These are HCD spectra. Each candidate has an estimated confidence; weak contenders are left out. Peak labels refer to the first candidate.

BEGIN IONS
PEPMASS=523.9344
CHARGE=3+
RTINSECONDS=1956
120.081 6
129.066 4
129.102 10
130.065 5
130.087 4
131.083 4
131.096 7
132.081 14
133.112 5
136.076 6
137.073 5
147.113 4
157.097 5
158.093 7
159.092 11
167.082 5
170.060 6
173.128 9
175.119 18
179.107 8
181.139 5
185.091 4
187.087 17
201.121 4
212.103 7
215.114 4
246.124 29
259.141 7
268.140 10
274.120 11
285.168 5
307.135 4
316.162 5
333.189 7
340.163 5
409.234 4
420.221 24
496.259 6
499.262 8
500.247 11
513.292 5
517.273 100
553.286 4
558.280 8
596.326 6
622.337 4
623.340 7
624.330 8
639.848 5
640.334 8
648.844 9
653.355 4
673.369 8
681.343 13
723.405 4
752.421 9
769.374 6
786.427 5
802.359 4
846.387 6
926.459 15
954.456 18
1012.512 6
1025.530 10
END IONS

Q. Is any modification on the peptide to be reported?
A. No reportable modification.

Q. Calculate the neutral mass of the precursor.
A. First m/z − 1.00728, then × 3: 1568.781 Da.

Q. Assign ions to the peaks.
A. internal-GV-CO at 129.10, internal-GV at 157.10, y1-NH3 at 158.09, immonium W at 159.09, internal-PS-H2O at 167.08, y1 at 175.12, internal-PS at 185.09, internal-PN at 212.10, y2-NH3 at 215.11, a2 at 246.12, y5++ at 259.14, b2 at 274.12, internal-QR at 285.17, y3-NH3 at 316.16, y3 at 333.19, internal-PNQ at 340.16, y4 at 420.22, y5-H2O at 499.26, y5-NH3 at 500.25, y5 at 517.27, b4 at 558.28, y12-NH3++ at 640.33, y12++ at 648.84, y7 at 673.37, b6 at 769.37, a8 at 926.46, b8 at 954.46, y10 at 1012.51

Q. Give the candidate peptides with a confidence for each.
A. {"SWQRPNQGVPSTGR": "very high, 99%"}

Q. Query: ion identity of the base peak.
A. You are looking at y5 at m/z 517.273, which corresponds to the last 5 residues (PSTGR), charge 1+.

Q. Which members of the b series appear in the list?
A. b2, b4, b6 and b8.